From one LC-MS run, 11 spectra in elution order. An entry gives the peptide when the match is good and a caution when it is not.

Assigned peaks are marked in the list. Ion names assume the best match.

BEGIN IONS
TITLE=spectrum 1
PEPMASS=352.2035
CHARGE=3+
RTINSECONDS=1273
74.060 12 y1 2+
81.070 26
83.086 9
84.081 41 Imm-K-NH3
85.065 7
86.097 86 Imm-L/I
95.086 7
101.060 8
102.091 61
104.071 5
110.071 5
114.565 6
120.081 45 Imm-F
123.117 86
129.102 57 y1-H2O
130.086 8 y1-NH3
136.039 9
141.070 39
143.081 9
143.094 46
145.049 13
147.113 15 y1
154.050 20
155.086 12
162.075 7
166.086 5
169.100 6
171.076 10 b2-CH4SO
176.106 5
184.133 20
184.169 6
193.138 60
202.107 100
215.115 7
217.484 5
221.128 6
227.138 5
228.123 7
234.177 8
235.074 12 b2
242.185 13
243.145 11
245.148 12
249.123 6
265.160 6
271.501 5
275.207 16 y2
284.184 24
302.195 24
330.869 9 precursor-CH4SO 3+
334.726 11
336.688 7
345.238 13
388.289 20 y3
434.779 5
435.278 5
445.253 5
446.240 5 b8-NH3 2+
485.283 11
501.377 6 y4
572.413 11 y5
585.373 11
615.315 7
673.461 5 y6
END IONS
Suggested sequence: SM(ox)FTAILKK, 0.99

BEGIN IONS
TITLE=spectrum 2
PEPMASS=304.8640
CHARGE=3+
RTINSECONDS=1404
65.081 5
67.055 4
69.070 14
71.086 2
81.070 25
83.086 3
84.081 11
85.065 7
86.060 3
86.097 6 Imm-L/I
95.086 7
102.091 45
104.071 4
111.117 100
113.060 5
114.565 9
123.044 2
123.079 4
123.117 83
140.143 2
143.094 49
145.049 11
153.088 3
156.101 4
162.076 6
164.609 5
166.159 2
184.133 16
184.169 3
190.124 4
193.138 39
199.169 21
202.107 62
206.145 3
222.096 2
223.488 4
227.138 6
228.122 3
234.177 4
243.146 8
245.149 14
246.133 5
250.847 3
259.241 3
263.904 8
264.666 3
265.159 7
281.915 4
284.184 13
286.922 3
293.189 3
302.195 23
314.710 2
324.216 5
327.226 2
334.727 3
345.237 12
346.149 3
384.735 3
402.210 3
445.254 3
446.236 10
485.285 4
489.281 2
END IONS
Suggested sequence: TIILSGLPV, 0.60; else QRAVRLAV, 0.05; else another sequence or form, 0.35
More than one sequence is compatible with the scan.

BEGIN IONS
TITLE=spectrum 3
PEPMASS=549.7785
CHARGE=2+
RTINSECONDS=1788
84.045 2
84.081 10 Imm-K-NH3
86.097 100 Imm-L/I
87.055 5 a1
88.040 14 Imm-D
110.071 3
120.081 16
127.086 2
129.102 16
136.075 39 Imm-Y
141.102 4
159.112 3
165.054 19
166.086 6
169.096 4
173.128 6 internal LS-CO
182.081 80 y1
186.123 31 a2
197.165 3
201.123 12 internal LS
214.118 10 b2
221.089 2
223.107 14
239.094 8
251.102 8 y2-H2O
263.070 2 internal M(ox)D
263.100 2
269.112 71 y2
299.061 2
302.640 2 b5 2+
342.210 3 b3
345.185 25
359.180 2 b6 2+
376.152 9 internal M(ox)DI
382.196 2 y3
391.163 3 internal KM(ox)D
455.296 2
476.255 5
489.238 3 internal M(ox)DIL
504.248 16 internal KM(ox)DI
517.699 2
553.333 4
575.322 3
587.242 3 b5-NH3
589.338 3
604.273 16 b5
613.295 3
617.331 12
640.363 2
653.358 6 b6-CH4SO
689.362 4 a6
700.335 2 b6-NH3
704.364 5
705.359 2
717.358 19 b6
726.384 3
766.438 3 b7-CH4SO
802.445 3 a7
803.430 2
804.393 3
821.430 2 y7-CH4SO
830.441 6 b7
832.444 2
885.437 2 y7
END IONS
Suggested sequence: NVKM(ox)DILSY, 0.99

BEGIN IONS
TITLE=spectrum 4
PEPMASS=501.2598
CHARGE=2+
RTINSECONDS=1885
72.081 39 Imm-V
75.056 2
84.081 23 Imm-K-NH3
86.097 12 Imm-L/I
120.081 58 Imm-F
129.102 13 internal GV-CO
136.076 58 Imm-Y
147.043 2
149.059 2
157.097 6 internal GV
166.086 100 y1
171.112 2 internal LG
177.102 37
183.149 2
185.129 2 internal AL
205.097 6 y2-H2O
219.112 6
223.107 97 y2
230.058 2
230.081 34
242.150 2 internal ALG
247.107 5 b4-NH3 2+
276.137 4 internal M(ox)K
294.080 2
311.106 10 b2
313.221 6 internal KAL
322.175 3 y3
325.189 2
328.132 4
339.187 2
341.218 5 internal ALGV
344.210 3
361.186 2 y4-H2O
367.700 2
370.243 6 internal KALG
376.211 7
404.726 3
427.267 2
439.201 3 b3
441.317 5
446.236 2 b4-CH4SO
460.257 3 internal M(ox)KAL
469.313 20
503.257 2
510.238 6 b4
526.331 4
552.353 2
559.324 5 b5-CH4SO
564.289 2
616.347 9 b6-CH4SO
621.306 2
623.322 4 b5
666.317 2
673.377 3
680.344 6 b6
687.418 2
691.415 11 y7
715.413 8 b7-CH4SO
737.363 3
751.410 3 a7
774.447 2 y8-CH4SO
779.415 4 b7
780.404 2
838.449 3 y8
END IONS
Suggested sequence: YM(ox)KALGVGF, 0.99

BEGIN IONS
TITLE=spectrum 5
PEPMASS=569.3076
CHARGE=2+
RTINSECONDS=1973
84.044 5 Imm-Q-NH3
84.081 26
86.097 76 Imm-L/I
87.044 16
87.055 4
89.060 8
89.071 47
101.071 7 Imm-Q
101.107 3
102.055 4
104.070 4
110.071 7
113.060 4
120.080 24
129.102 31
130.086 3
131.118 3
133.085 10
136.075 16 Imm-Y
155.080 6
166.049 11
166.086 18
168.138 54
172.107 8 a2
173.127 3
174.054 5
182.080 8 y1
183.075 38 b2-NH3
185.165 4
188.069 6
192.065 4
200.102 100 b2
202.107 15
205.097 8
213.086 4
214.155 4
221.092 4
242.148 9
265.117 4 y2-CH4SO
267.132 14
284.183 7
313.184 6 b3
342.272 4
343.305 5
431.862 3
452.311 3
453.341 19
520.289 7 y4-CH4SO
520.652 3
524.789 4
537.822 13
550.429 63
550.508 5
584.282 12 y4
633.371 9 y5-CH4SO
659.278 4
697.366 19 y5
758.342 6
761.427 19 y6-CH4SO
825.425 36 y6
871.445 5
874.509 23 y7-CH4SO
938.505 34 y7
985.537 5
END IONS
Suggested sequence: AQIQIRVM(ox)Y, 0.99

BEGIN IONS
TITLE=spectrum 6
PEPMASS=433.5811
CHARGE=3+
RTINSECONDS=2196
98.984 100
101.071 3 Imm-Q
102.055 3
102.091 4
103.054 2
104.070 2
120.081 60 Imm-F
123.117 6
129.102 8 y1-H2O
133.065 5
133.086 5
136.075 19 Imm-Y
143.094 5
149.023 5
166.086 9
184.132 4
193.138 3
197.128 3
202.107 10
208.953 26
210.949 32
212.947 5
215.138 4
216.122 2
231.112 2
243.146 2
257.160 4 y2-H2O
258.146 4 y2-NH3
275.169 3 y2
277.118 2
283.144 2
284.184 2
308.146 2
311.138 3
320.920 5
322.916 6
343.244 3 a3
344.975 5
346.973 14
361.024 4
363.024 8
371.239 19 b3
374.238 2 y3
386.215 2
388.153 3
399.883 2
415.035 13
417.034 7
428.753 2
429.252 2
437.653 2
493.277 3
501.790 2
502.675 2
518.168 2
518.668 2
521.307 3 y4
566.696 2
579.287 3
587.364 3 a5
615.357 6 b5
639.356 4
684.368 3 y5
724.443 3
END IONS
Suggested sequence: RTLPFYFVQK, 0.99

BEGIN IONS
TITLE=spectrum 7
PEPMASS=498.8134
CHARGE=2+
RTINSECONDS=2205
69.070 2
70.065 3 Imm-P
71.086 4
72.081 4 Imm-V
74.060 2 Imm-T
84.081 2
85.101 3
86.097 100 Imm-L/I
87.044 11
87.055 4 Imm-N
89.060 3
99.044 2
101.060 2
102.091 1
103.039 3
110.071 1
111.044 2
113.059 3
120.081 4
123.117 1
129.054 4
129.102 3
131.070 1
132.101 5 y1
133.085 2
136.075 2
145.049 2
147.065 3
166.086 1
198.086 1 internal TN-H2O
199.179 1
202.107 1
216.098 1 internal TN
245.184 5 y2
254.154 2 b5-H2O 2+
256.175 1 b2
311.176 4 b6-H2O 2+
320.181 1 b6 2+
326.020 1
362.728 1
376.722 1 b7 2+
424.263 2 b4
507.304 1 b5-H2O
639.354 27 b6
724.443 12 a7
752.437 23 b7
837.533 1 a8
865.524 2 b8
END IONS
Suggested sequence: RVPATNLIL, 0.99

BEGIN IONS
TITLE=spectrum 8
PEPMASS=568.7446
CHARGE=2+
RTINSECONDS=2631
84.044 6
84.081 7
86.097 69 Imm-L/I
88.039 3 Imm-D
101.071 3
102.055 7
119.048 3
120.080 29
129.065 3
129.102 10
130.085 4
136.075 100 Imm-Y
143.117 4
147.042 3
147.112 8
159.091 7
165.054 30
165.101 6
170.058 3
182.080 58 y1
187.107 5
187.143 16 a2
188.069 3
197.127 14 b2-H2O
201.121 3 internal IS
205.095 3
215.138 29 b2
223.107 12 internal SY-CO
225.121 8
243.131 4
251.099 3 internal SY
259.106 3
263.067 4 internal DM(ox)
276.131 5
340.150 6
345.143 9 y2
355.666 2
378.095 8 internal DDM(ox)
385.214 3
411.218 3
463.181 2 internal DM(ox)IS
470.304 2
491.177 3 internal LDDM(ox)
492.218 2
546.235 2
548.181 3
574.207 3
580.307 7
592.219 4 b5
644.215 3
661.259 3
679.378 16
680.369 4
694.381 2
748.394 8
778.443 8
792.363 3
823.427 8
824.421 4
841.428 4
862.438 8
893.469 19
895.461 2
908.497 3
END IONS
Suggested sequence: TLDDM(ox)ISYY, 0.99

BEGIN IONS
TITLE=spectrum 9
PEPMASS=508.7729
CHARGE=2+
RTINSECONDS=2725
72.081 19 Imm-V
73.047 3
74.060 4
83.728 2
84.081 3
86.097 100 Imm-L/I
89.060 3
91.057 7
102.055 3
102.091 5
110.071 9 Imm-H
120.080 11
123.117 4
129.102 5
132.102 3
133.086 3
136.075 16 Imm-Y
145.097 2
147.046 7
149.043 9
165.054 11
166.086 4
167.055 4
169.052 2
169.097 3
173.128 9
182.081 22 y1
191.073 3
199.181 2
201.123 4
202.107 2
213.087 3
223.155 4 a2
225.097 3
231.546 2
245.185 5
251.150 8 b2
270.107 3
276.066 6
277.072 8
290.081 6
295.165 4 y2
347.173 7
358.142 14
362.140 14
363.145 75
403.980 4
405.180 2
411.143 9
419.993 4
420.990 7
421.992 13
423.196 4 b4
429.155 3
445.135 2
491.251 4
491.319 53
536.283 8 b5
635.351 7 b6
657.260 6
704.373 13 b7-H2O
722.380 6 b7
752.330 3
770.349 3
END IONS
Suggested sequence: HIGDIVSLY, 0.99

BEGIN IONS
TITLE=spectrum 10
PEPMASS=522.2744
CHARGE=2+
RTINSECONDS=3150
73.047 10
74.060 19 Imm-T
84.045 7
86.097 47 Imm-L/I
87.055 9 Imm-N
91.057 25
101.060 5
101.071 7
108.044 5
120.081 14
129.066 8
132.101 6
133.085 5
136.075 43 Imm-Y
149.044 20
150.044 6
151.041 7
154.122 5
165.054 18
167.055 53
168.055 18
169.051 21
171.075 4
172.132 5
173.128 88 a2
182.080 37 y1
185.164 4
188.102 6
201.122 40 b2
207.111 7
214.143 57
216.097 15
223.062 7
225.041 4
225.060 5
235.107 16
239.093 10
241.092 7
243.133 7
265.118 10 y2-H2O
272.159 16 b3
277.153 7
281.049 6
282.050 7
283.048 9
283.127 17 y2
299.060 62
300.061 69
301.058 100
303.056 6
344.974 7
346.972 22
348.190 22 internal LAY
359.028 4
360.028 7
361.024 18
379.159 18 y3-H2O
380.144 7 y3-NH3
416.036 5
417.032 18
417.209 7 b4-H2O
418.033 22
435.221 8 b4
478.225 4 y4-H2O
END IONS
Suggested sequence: SLAYLVNTY, 0.99

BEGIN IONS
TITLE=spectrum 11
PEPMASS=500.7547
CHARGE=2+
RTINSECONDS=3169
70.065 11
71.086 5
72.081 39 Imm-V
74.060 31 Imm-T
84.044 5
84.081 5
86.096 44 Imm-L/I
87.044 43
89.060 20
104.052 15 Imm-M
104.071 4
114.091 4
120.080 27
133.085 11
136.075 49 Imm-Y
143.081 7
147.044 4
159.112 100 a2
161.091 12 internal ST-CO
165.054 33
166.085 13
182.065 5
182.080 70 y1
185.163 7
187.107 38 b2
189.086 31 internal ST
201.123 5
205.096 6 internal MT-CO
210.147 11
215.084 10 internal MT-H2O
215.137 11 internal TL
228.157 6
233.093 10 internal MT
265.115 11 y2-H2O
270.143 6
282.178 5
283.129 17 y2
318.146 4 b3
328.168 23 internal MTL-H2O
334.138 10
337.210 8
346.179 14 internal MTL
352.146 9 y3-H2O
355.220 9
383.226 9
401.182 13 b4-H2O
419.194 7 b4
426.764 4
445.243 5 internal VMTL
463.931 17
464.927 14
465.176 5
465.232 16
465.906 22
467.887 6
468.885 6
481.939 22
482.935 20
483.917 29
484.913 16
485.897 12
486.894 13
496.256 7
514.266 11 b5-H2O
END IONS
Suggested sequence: SVMTLVSTY, 0.99

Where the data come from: Sampled organism(s): Homo sapiens. Experimental condition: material: kidney tumour tissue; clinical group: renal cell carcinoma; extract: HLA class I immunopeptides (W6/32 immunoprecipitation); fraction: 5. There was no protease digestion in this experiment. The data come from Q Exactive HF.